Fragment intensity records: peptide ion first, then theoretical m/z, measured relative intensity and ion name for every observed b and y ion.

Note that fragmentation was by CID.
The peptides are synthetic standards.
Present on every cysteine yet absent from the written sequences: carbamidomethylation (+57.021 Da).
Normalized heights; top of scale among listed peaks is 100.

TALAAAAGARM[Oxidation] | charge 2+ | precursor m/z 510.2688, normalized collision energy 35
- 166.0532 ... 9 "y1"
- 173.0921 ... 5 "b2"
- 286.1761 ... 12 "b3"
- 296.6472 ... 3 "y6++"
- 322.1544 ... 13 "y2"
- 357.2133 ... 16 "b4"
- 367.6843 ... 2 "y8++"
- 393.1915 ... 23 "y3"
- 424.2263 ... 21 "y9++"
- 427.7458 ... 6 "b10++"
- 428.2504 ... 27 "b5"
- 450.2129 ... 100 "y4"
- 459.7449 ... 11 "y10++"
- 499.2875 ... 37 "b6"
- 521.2501 ... 48 "y5"
- 570.3246 ... 58 "b7"
- 592.2872 ... 44 "y6"
- 627.3461 ... 18 "b8"
- 663.3243 ... 44 "y7"
- 698.3832 ... 21 "b9"
- 734.3614 ... 24 "y8"
- 847.4454 ... 11 "y9"
- 854.4843 ... 44 "b10"
- 918.4825 ... 2 "y10"

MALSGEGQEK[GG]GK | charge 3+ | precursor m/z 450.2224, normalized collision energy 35
- 203.0849 ... 12 "b2"
- 204.1343 ... 4 "y2"
- 316.1689 ... 5 "b3"
- 352.1903 ... 2 "y5++"
- 380.7010 ... 7 "y6++"
- 403.2010 ... 2 "b4"
- 460.2224 ... 2 "b5"
- 473.7331 ... 7 "y8++"
- 517.2491 ... 28 "y9++"
- 573.7911 ... 100 "y10++"
- 575.3148 ... 16 "y4"
- 589.2650 ... 11 "b6"
- 609.3097 ... 45 "y11++"
- 646.2865 ... 1 "b7"
- 760.3948 ... 2 "y6"
- 774.3451 ... 1 "b8"

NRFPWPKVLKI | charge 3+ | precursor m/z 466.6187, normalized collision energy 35
- 187.1441 ... 4 "y3++"
- 236.6783 ... 1 "y4++"
- 258.1399 ... 2 "b4++"
- 260.1969 ... 4 "y2"
- 271.1513 ... 5 "b2"
- 300.7258 ... 1 "y5++"
- 349.2522 ... 24 "y6++"
- 351.1795 ... 12 "b5++"
- 373.2809 ... 6 "y3"
- 399.7059 ... 3 "b6++"
- 418.2197 ... 28 "b3"
- 442.2918 ... 2 "y7++"
- 472.3493 ... 4 "y4"
- 513.2876 ... 6 "b8++"
- 515.2725 ... 8 "b4"
- 564.3524 ... 2 "y9++"
- 569.8297 ... 14 "b9++"
- 600.4443 ... 6 "y5"
- 633.8771 ... 100 "b10++"
- 642.4030 ... 73 "y10++"
- 697.4971 ... 22 "y6"
- 701.3518 ... 27 "b5"
- 926.4995 ... 2 "b7"
- 1025.5680 ... 2 "b8"

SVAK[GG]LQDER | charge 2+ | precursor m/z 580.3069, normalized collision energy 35
- 175.1190 ... 3 "y1"
- 187.1077 ... 4 "b2"
- 258.1448 ... 4 "b3"
- 304.1616 ... 45 "y2"
- 419.1885 ... 21 "y3"
- 428.7298 ... 1 "b7++"
- 451.7382 ... 19 "y6++"
- 487.2567 ... 100 "y7++"
- 500.2827 ... 20 "b4"
- 536.7909 ... 3 "y8++"
- 547.2471 ... 31 "y4"
- 613.3668 ... 15 "b5"
- 660.3311 ... 59 "y5"
- 741.4254 ... 11 "b6"
- 856.4523 ... 25 "b7"
- 902.4690 ... 10 "y6"
- 973.5061 ... 18 "y7"
- 985.4949 ... 4 "b8"

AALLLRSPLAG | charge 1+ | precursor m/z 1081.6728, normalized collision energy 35
- 357.2133 ... 4 "y4"
- 369.2496 ... 29 "b4"
- 444.2453 ... 4 "y5"
- 482.3337 ... 16 "b5"
- 600.3464 ... 4 "y6"
- 638.4348 ... 100 "b6"
- 713.4304 ... 10 "y7"
- 725.4669 ... 56 "b7"
- 822.5196 ... 5 "b8"
- 826.5145 ... 7 "y8"
- 935.6036 ... 24 "b9"
- 939.5986 ... 11 "y9"
- 1006.6407 ... 98 "b10"
- 1010.6357 ... 7 "y10"

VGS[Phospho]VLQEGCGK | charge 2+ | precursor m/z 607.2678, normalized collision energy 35
- 204.1343 ... 2 "y2"
- 324.0955 ... 2 "b3"
- 339.6474 ... 1 "y6++"
- 364.1649 ... 3 "y3"
- 396.1895 ... 2 "y7++"
- 421.1864 ... 13 "y4"
- 529.2228 ... 2 "y9++"
- 536.2480 ... 4 "b5"
- 550.2290 ... 25 "y5"
- 557.7336 ... 100 "y10++"
- 664.3066 ... 2 "b6"
- 678.2875 ... 20 "y6"
- 791.3716 ... 21 "y7"
- 793.3492 ... 2 "b7"
- 890.4400 ... 4 "y8"
- 1057.4384 ... 1 "y9"

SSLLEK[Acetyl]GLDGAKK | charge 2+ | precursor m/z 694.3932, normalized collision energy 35
- 275.2078 ... 9 "y2"
- 288.1554 ... 14 "b3"
- 346.2449 ... 2 "y3"
- 401.2395 ... 9 "b4"
- 403.2664 ... 64 "y4"
- 429.7558 ... 6 "y8++"
- 494.2771 ... 9 "y9++"
- 518.2933 ... 26 "y5"
- 530.2820 ... 10 "b5"
- 550.8192 ... 53 "y10++"
- 607.3611 ... 58 "y11++"
- 631.3774 ... 14 "y6"
- 650.8772 ... 19 "y12++"
- 688.3988 ... 41 "y7"
- 700.3876 ... 7 "b6"
- 757.4091 ... 6 "b7"
- 858.5043 ... 100 "y8"
- 870.4931 ... 10 "b8"
- 985.5201 ... 27 "b9"
- 987.5469 ... 97 "y9"
- 1042.5415 ... 2 "b10"
- 1100.6310 ... 41 "y10"
- 1113.5786 ... 14 "b11"
- 1213.7151 ... 4 "y11"
- 1241.6736 ... 10 "b12"

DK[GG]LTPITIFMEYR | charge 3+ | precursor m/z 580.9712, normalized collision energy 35
- 175.1190 ... 3 "y1"
- 299.6363 ... 3 "y4++"
- 335.1819 ... 4 "b5++"
- 338.1823 ... 19 "y2"
- 358.1721 ... 4 "b2"
- 373.1705 ... 32 "y5++"
- 391.7240 ... 8 "b6++"
- 429.7126 ... 17 "y6++"
- 442.2478 ... 24 "b7++"
- 467.2249 ... 50 "y3"
- 471.2562 ... 25 "b3"
- 480.2364 ... 22 "y7++"
- 498.7899 ... 53 "b8++"
- 536.7784 ... 5 "y8++"
- 572.3038 ... 86 "b4"
- 598.2654 ... 82 "y4"
- 635.8287 ... 8 "y10++"
- 637.8443 ... 11 "b10++"
- 669.3566 ... 5 "b5"
- 692.3707 ... 6 "y11++"
- 702.3656 ... 23 "b11++"
- 745.3338 ... 100 "y5"
- 782.4407 ... 18 "b6"
- 783.8973 ... 8 "b12++"
- 813.4396 ... 1 "y12++"
- 858.4178 ... 12 "y6"
- 883.4883 ... 20 "b7"
- 959.4655 ... 8 "y7"
- 996.5724 ... 16 "b8"
- 1143.6409 ... 2 "b9"

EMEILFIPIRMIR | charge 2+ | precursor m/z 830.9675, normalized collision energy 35
- 261.0904 ... 7 "b2"
- 288.2030 ... 3 "y2"
- 390.1329 ... 10 "b3"
- 393.2444 ... 4 "y6++"
- 419.2435 ... 3 "y3"
- 503.2170 ... 11 "b4"
- 579.8626 ... 10 "y9++"
- 616.3011 ... 8 "b5"
- 621.8494 ... 12 "b10++"
- 636.4047 ... 56 "y10++"
- 687.3696 ... 12 "b11++"
- 700.9260 ... 17 "y11++"
- 743.9117 ... 12 "b12++"
- 763.3695 ... 15 "b6"
- 766.4462 ... 100 "y12++"
- 785.4814 ... 69 "y6"
- 876.4536 ... 4 "b7"
- 898.5655 ... 10 "y7"
- 1045.6339 ... 15 "y8"
- 1158.7180 ... 6 "y9"
- 1271.8020 ... 6 "y10"
- 1486.8160 ... 19 "b12"